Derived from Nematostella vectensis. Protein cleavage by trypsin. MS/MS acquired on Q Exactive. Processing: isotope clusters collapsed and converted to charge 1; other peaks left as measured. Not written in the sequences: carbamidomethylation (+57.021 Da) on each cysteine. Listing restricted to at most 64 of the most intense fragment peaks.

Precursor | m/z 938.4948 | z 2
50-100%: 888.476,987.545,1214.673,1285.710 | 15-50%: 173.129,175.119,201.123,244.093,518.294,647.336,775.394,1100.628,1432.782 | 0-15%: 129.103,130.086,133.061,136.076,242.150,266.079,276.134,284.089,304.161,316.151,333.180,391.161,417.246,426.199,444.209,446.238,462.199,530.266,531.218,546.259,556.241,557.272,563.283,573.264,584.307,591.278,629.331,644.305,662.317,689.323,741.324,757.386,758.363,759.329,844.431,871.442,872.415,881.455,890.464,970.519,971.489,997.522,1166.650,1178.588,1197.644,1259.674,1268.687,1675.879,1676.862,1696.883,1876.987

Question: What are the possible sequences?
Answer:
* SIDQFANLVLQETIER (99%)

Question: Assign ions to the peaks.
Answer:
173.129 a2
175.119 y1
201.123 b2
242.150 internal LQ
244.093 internal DQ
276.134 internal QF
304.161 y2
316.151 b3
391.161 internal DQF
417.246 y3
426.199 b4-H2O
444.209 b4
446.238 internal FANL
462.199 internal DQFA
518.294 y4
563.283 a5
573.264 b5-H2O
591.278 b5
629.331 y5-H2O
644.305 b6-H2O
647.336 y5
662.317 b6
757.386 y6-H2O
758.363 y6-NH3
759.329 b7-NH3
775.394 y6
872.415 b8-NH3
888.476 y7
970.519 y8-NH3
971.489 b9-NH3
987.545 y8
1100.628 y9
1197.644 y10-NH3
1214.673 y10
1268.687 y11-NH3
1285.710 y11
1432.782 y12
1675.879 y14

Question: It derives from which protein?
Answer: U6 snRNA-associated Sm-like protein LSm1 (LSM1, A7RYM0), residues 34 to 49.

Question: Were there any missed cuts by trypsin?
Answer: No.